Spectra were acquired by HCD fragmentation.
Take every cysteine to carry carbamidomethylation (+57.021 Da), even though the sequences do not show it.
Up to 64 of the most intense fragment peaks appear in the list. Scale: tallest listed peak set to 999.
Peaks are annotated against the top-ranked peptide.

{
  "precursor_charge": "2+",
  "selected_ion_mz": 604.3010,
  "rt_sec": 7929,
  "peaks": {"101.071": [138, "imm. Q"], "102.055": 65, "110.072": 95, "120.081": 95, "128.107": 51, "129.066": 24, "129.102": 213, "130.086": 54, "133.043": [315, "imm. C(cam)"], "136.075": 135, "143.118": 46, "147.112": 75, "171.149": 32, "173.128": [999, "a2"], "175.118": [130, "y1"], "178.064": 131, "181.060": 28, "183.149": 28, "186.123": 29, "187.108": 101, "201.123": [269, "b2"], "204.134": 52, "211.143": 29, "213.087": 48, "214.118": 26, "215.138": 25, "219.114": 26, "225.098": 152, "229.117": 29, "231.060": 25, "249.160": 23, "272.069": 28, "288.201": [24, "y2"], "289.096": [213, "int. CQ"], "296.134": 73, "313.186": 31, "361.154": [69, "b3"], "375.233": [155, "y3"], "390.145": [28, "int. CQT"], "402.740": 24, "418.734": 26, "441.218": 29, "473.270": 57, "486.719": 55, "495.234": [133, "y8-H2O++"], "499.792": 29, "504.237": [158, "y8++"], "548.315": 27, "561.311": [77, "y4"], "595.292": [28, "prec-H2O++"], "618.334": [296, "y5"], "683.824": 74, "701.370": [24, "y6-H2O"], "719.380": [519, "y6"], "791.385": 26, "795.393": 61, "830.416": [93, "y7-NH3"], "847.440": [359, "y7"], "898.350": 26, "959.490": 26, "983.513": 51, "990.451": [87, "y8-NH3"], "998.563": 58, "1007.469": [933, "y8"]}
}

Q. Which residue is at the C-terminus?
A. R = arginine.

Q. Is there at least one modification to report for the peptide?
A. No, nothing to report.

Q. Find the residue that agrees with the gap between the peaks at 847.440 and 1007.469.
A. Observed 160.029, residue mass 160.031, matched to cysteine (C) with carbamidomethylation.

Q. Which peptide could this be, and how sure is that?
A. {"TVCQTGWSLR": "confident"}

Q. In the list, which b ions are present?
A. b2 and b3.